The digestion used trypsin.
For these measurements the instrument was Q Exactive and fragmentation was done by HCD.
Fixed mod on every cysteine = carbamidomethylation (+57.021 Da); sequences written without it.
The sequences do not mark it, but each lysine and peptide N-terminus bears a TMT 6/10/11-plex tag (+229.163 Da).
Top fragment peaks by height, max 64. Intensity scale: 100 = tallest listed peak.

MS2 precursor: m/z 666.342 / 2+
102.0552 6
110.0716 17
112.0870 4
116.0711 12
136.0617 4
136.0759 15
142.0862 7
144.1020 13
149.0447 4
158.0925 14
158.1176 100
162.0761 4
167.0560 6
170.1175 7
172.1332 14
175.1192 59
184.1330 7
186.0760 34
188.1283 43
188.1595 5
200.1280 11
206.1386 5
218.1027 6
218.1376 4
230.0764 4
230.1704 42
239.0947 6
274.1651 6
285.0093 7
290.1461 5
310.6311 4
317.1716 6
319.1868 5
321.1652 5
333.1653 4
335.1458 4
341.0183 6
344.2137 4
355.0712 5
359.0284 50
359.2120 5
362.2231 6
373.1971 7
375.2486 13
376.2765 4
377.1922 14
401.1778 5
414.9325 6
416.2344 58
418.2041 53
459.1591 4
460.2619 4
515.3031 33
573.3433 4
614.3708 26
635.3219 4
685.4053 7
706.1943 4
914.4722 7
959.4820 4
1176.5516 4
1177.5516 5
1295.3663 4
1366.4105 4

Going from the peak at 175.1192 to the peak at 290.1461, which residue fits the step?
The residue mass of aspartate (D) is 115.0269, which matches the gap of 115.0269.

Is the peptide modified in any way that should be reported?
None.

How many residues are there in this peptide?
Number of residues: 11.

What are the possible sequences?
ADVVANDAGDR
Chance of being right: 0.99

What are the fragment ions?
175.12 is y1, 290.15 is y2, 418.20 is y4, 416.23 is b2, 515.30 is b3, 614.37 is b4, 685.41 is b5, 914.47 is b7, 158.09 is y1-NH3, 401.18 is y4-NH3, 112.09 is imm(R-NH3), 230.17 is cleaved tag